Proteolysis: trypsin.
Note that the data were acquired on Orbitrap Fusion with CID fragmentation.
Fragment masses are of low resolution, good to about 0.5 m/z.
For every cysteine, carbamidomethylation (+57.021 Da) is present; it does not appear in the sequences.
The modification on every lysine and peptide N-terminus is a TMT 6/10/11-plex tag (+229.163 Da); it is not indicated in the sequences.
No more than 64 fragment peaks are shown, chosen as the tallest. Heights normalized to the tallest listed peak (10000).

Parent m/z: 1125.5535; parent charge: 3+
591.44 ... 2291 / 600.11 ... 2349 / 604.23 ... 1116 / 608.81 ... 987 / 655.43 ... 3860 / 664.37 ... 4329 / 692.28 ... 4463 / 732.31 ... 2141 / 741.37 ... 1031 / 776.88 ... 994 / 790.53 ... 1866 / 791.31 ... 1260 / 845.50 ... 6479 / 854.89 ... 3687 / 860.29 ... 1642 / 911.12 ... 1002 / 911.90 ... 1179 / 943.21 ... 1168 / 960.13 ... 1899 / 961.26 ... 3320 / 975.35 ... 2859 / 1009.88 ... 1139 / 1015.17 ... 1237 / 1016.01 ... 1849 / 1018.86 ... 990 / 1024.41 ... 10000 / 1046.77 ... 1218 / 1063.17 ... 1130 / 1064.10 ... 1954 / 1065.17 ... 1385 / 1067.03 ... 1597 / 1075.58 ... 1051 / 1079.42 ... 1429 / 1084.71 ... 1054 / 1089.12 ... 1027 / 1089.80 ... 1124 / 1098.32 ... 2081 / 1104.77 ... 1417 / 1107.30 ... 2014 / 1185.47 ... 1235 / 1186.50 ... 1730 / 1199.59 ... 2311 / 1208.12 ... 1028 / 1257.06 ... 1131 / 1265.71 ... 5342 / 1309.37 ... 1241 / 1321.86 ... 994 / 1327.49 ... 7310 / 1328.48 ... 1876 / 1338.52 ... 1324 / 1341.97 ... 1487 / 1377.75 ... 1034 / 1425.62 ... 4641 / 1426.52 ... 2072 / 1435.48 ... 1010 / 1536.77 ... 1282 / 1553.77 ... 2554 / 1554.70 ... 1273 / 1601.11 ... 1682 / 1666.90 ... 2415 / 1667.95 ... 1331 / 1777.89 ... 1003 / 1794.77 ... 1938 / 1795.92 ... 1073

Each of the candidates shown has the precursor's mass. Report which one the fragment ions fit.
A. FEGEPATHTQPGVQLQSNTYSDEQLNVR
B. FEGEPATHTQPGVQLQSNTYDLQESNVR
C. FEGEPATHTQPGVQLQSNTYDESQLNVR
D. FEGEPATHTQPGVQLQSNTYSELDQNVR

Which one? B, FEGEPATHTQPGVQLQSNTYDLQESNVR. Per candidate, the matched b and y ions number 28 for A, 32 for B, 29 for C and 27 for D.

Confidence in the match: 0.99
Assigned peaks: 604.23: y5, 664.37: b10++, 692.28: b4, 732.31: y6, 741.37: b12++, 845.50: y7, 854.89: b14++, 860.29: b6, 911.90: b15++, 961.26: b7, 975.35: b16++, 1018.86: b17++, 1024.41: y18++, 1067.03: b18-H2O++, 1098.32: b8, 1199.59: b9, 1265.71: b21++, 1327.49: b10, 1328.48: b10 13C, 1338.52: y11, 1341.97: y24++, 1425.62: y12, 1426.52: y12 13C, 1435.48: y26++, 1553.77: y13, 1554.70: y13 13C, 1601.11: b27++, 1666.90: y14, 1667.95: y14 13C, 1794.77: y15, 1795.92: y15 13C